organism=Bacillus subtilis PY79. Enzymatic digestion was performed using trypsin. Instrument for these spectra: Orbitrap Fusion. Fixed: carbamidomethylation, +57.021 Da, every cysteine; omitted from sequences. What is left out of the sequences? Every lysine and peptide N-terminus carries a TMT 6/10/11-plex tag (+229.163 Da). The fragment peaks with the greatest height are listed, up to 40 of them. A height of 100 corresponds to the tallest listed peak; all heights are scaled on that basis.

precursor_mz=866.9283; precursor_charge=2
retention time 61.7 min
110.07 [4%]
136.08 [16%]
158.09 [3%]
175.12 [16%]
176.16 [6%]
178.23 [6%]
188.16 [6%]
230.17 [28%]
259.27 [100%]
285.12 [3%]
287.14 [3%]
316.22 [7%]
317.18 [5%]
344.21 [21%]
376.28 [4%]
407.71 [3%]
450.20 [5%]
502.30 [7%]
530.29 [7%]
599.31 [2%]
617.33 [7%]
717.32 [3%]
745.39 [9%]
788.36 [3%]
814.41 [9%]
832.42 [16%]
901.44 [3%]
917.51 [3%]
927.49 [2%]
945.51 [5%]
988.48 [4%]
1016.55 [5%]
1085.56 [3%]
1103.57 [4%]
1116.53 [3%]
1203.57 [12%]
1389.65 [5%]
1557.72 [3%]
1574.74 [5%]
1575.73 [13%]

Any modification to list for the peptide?
The answer is no.

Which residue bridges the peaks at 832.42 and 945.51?
A residue mass of 113.08, that of leucine or isoleucine (L/I), matches the observed gap of 113.09.

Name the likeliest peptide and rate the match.
NWSQSIASYYER (very strong)

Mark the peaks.
  136.08 immonium Y
  158.09 y1-NH3
  175.12 y1
  230.17 cleaved tag
  287.14 y2-NH3
  316.22 a1
  344.21 b1
  450.20 y3-NH3
  502.30 a2
  530.29 b2
  599.31 b3-H2O
  617.33 b3
  717.32 y5
  745.39 b4
  788.36 y6
  814.41 b5-H2O
  832.42 b5
  901.44 y7
  917.51 a6
  927.49 b6-H2O
  945.51 b6
  988.48 y8
  1016.55 b7
  1085.56 b8-H2O
  1103.57 b8
  1116.53 y9
  1203.57 y10
  1389.65 y11